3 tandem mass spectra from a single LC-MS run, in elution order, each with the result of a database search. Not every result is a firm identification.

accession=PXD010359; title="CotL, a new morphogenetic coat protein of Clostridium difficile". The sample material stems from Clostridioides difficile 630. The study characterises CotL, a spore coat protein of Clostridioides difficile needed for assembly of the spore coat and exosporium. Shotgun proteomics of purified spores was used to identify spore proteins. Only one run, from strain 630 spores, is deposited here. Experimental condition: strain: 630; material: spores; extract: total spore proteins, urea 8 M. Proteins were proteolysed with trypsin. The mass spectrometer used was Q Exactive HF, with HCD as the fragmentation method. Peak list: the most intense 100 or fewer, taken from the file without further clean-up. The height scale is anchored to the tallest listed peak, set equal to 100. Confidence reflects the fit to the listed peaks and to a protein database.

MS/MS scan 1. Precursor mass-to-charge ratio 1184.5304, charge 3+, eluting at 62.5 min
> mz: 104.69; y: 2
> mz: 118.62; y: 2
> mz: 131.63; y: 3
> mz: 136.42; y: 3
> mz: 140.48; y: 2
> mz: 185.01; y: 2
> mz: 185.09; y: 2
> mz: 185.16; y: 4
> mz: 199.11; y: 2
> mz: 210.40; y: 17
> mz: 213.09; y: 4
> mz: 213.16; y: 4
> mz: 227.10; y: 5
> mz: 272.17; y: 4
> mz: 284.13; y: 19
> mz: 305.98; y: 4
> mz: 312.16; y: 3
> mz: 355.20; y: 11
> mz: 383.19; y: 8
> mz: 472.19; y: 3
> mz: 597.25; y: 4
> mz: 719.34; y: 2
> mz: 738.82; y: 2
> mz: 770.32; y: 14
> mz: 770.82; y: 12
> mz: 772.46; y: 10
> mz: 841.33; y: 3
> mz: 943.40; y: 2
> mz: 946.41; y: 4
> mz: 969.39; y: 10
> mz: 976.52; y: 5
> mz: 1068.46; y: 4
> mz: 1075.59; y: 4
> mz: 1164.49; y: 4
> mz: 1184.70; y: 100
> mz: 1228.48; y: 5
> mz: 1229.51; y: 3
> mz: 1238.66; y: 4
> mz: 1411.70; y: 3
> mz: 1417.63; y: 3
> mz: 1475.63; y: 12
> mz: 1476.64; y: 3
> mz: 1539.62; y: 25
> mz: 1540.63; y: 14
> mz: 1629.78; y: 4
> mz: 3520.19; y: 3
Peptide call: IVGISSHPGQVYGC(cam)SSPEGVPDVC(cam)VQEDSSM(ox)EK with an M+1 precursor - 0.90
Mods: carbamidomethylation on C14, carbamidomethylation on C24 and oxidation on M31 | Intensity explained: 52%
Ions assigned: {"1539.62": "y13", "284.13": "PEG internal", "1540.63": "y13 isotope", "770.32": "y13^2", "1475.63": "y13-64", "770.82": "y13^2 isotope", "969.39": "y8", "383.19": "PEGV internal", "976.52": "b10", "1228.48": "y10", "227.10": "PE internal", "1238.66": "b12", "213.09": "PD internal", "597.25": "y5", "1075.59": "b11", "1068.46": "y9", "185.16": "a2", "1629.78": "b16", "213.16": "b2", "1164.49": "y10-64", "312.16": "VPD internal", "1476.64": "y13-64 isotope", "472.19": "PDVC(cam) internal", "1229.51": "y22-18^2", "841.33": "y7", "719.34": "b14-18^2", "185.09": "SP internal", "199.11": "PE-28 internal"}

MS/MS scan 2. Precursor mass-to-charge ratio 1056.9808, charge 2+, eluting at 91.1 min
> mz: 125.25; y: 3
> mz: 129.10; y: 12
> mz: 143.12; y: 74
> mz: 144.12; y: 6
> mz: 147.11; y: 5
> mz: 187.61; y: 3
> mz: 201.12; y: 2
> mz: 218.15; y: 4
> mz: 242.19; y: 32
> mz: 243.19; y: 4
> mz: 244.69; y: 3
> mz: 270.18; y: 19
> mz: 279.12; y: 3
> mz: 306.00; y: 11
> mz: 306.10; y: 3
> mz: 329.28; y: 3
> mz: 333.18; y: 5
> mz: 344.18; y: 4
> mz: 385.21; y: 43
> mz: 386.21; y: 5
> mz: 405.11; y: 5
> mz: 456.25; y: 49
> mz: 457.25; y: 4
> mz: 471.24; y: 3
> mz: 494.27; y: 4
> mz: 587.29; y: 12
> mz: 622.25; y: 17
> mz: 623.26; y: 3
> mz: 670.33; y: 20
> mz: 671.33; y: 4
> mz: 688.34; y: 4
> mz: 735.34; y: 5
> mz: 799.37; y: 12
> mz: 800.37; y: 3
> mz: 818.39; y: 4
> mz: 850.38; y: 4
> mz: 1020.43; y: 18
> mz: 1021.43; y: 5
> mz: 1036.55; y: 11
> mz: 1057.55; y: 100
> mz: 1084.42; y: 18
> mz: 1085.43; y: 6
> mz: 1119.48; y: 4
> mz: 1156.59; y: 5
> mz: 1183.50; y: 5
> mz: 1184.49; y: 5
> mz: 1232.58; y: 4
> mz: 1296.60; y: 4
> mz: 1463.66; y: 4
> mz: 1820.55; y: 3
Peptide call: (cam)-IVDAMTELVSM(ox)DIC(cam)EDAK - 0.75; else something unlisted - 0.25
Ions assigned: {"143.12": "a1", "456.25": "b4", "385.21": "b3", "242.19": "a2", "670.33": "b6-18", "270.18": "b2", "1084.42": "y9", "1020.43": "y9-64", "622.25": "y5", "799.37": "b7-18", "129.10": "y1-18", "587.29": "b5", "1085.43": "y9 isotope", "144.12": "a1 isotope", "735.34": "y6", "386.21": "b3 isotope", "1183.50": "y10", "333.18": "y3", "1021.43": "y9-64 isotope", "405.11": "C(cam)ED internal", "147.11": "y1", "457.25": "b4 isotope", "850.38": "y7", "671.33": "b6-18 isotope", "243.19": "a2 isotope", "218.15": "y2", "688.34": "b6", "344.18": "TEL internal", "1296.60": "y11", "1232.58": "y11-64", "800.37": "b7-18 isotope", "623.26": "y5 isotope", "201.12": "y2-17"}

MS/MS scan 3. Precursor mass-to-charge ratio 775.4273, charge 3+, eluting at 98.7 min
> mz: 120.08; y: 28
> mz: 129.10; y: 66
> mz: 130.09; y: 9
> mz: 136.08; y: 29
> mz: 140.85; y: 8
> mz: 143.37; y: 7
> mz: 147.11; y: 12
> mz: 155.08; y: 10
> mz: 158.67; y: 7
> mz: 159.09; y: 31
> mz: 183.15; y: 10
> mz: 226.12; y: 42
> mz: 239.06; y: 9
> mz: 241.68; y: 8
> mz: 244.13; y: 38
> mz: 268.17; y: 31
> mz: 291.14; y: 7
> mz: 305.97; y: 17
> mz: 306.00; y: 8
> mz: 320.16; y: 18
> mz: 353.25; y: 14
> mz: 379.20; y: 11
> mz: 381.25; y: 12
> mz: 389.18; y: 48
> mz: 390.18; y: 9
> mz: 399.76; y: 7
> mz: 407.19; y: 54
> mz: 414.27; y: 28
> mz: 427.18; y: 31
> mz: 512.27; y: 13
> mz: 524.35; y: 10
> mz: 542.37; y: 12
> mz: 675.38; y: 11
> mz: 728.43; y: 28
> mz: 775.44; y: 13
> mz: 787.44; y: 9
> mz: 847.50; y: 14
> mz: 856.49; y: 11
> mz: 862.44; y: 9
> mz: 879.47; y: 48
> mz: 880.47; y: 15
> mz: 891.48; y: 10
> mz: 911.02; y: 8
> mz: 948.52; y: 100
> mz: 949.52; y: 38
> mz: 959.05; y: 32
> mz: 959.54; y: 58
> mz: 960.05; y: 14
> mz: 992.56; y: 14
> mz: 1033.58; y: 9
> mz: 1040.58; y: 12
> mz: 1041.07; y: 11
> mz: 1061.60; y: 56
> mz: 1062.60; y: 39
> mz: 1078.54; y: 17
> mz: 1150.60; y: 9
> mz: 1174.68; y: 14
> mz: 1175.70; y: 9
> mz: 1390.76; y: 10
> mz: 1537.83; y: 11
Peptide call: DKYPGLIFSQILGYGEKGPLK with an M+1 precursor - 0.85; else DKYPGLIFSQ(deam)ILGYGEKGPLK - 0.10
Mods: none | Intensity explained: 57%
Ions assigned under the best match: {"948.52": "y9", "129.10": "y1-18", "1061.60": "y10", "407.19": "b3", "389.18": "b3-18", "226.12": "b2-18", "949.52": "y9 isotope", "244.13": "b2", "959.05": "y18^2", "268.17": "PGL internal", "136.08": "immonium Y", "414.27": "y4", "728.43": "y7", "120.08": "immonium F", "1174.68": "y11", "542.37": "y5", "1040.58": "y19^2", "147.11": "y1", "381.25": "PGLI internal", "379.20": "a3", "1041.07": "y19^2 isotope", "155.08": "PG internal", "787.44": "b7", "130.09": "y1-17"}